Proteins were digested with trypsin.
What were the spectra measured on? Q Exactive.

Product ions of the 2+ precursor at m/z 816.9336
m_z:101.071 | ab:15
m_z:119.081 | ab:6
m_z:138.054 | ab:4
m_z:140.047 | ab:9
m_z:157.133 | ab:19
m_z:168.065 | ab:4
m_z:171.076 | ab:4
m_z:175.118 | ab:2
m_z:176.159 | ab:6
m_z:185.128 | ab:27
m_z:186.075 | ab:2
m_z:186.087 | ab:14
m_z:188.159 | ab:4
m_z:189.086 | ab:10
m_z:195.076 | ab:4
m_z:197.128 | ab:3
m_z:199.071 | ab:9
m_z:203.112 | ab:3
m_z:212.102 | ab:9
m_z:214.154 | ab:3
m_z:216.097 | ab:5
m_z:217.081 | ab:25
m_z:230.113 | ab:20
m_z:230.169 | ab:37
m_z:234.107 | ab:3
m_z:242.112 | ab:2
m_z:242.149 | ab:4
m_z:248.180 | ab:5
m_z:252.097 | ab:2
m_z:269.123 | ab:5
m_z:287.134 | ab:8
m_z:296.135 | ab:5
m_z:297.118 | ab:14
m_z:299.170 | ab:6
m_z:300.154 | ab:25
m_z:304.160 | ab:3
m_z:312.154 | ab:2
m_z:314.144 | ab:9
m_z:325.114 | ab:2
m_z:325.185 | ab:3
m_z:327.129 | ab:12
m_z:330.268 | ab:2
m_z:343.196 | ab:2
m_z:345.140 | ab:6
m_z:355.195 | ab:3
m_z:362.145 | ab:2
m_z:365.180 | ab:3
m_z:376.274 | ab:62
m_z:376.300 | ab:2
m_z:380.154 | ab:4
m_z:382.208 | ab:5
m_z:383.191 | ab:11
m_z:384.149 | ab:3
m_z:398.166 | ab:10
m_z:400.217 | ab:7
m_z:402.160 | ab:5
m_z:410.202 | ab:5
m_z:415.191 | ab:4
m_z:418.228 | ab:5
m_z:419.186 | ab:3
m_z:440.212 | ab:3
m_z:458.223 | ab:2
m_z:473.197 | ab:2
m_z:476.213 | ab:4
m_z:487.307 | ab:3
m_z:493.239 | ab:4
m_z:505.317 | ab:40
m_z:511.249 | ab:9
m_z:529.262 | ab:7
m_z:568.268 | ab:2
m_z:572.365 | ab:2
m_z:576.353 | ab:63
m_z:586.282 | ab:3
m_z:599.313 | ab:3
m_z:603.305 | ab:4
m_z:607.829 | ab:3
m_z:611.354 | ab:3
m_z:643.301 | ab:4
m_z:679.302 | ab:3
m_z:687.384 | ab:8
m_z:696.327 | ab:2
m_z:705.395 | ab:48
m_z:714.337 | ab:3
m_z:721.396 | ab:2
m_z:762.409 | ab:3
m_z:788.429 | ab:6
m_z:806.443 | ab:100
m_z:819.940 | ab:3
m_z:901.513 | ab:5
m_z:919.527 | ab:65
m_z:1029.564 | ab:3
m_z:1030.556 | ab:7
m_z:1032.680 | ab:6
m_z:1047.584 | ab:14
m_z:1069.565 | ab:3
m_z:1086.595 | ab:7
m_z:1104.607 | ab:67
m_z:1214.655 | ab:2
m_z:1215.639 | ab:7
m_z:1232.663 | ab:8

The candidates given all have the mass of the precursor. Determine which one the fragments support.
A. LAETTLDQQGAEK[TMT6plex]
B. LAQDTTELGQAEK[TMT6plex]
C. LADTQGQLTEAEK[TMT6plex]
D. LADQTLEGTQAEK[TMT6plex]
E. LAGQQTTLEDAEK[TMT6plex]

LADTQGQLTEAEK[TMT6plex], option C. Matched b and y ions: 4 for A, 6 for B, 14 for C, 7 for D and 6 for E.

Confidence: confident, 99%
Annotated peaks: [(101.071, "imm. Q"), (157.133, "a2+"), (185.128, "b2+"), (186.087, "internal QG"), (189.086, "internal DT-CO"), (199.071, "internal DT-H2O"), (212.102, "internal TQ-H2O"), (214.154, "internal QL-CO"), (217.081, "internal DT"), (230.113, "internal TQ"), (230.169, "tag ion"), (242.149, "internal QL"), (269.123, "internal TQG-H2O"), (287.134, "internal TQG"), (299.170, "internal GQL"), (300.154, "b3+"), (314.144, "internal QGQ"), (325.185, "internal QLT-H2O"), (327.129, "internal DTQ-H2O"), (343.196, "internal QLT"), (345.140, "internal DTQ"), (376.274, "y1+"), (383.191, "b4-H2O+"), (400.217, "internal GQLT"), (402.160, "internal DTQG"), (415.191, "internal TQGQ"), (487.307, "y2-H2O+"), (505.317, "y2+"), (511.249, "b5-H2O+"), (529.262, "b5+"), (568.268, "b6-H2O+"), (576.353, "y3+"), (586.282, "b6+"), (607.829, "y9-H2O++"), (687.384, "y4-H2O+"), (696.327, "b7-H2O+"), (705.395, "y4+"), (714.337, "b7+"), (788.429, "y5-H2O+"), (806.443, "y5+"), (901.513, "y6-H2O+"), (919.527, "y6+"), (1029.564, "y7-H2O+"), (1030.556, "y7-NH3+"), (1047.584, "y7+"), (1086.595, "y8-H2O+"), (1104.607, "y8+"), (1214.655, "y9-H2O+"), (1215.639, "y9-NH3+"), (1232.663, "y9+")]